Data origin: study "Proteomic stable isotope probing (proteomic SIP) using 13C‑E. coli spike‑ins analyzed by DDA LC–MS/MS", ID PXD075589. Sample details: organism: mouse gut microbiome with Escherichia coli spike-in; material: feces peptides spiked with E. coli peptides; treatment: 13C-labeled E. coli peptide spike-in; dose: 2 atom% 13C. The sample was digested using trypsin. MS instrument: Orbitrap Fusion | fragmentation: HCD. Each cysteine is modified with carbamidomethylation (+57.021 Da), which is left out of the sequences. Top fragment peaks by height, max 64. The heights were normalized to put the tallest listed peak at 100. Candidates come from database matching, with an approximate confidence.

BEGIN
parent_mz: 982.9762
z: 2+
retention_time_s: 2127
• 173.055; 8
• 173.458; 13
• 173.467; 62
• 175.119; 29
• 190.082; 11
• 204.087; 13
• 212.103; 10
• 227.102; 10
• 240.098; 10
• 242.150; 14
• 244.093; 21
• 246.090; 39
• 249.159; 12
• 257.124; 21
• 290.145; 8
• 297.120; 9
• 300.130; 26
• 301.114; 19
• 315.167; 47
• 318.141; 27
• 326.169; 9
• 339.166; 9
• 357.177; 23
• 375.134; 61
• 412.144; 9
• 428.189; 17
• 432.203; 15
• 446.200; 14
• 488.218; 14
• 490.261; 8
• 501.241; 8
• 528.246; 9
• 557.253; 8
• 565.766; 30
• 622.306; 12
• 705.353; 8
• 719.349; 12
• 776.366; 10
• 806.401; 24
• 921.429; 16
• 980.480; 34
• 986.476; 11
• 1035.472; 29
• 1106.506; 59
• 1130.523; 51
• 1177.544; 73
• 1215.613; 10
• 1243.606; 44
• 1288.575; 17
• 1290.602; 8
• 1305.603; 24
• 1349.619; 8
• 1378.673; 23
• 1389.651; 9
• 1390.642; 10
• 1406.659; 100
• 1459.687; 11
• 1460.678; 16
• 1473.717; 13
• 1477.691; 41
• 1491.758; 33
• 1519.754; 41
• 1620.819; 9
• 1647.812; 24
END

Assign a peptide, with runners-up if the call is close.
RPSYTNGPQEIYIQQGN 99%

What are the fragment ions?
1406.659 b(12)
1130.523 b(10)
1243.606 b(11)
1519.754 b(13)
1491.758 a(13)
565.766 b(10)^2+
318.141 y(3)
300.130 y(3)-H2O
1647.812 b(14)
1378.673 a(12)
301.114 y(3)-NH3
428.189 y(4)-H2O
446.200 y(4)
719.349 b(6)
622.306 b(11)^2+
190.082 y(2)
1215.613 a(11)
776.366 b(7)
1389.651 b(12)-NH3
557.253 b(10)-NH3^2+
173.055 y(2)-NH3
501.241 b(9)^2+

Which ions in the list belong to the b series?
b6, b7, b9, b10, b11, b12, b13 and b14.

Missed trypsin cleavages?
None present.

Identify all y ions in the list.
y2, y3 and y4.

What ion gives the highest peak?
Ion b(12) is the peak at m/z 1406.659: the first 12 residues (RPSYTNGPQEIY), charge 1+.